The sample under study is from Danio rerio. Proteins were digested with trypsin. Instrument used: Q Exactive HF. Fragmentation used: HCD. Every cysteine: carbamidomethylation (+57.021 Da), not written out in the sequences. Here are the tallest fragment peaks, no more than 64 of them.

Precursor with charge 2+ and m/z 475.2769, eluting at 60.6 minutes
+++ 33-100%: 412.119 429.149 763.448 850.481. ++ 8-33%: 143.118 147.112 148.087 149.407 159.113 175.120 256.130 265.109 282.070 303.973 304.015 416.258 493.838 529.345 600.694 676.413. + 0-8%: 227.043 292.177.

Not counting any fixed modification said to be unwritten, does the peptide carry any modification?
No reportable modification.

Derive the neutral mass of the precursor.
Take the m/z, subtract 1.00728, multiply what remains by 2, and you get 948.539 Da.

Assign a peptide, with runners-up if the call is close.
VSSFIQIR - firm, 99%

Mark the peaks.
175.120 → y1
416.258 → y3
529.345 → y4
676.413 → y5
763.448 → y6
850.481 → y7
256.130 → b3-H2O
159.113 → a2